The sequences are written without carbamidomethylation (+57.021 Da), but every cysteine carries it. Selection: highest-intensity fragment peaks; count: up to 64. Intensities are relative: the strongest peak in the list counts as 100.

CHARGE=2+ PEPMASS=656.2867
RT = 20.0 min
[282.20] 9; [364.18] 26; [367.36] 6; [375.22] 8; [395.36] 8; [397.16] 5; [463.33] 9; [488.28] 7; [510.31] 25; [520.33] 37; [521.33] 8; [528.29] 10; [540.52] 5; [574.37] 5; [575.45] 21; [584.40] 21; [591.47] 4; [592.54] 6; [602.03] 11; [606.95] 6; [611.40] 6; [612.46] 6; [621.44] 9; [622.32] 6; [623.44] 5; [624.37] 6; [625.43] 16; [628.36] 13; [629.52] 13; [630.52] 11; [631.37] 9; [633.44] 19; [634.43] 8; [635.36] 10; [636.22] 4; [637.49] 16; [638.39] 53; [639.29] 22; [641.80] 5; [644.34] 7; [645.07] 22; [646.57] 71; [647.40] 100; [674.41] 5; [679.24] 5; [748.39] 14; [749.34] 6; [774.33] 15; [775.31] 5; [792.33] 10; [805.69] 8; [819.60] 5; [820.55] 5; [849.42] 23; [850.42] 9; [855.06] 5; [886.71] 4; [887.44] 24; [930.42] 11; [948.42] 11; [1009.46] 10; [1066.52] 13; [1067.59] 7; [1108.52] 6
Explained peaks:
364.18 → y3
520.33 → y5
633.44 → y6
748.39 → y7
849.42 → y8
1009.46 → y9
1066.52 → y10
584.40 → y11²⁺
679.24 → b7
792.33 → b8
948.42 → b10
1108.52 → b11
575.45 → y11-H2O²⁺
774.33 → b8-H2O
930.42 → b10-H2O
463.33 → y4 or b5
647.40 → parent-H2O²⁺
521.33 → y5 13C
634.43 → y6 13C
749.34 → y7 13C
775.31 → b8-H2O 13C
850.42 → y8 13C
1067.59 → y10 13C
Candidates: {"SGTGCTDIGVCGK": "firm, 99%"}
Modifications: only the fixed ones; Error: -0.5 ppm; Explained intensity: 45%; Neutral mass: 1310.559 Da; Residues whose order the peaks leave open: S1-G2, G9-V10, G12-K13

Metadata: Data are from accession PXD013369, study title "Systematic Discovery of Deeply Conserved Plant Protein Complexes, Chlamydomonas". Sample source (organism): Chlamydomonas reinhardtii. Conditions of this sample: run type: fraction series; material: whole cells; fraction: 50. Proteins were proteolysed with trypsin. Fragmentation was carried out by CID. The fragment scans are low resolution (about ±0.5 m/z).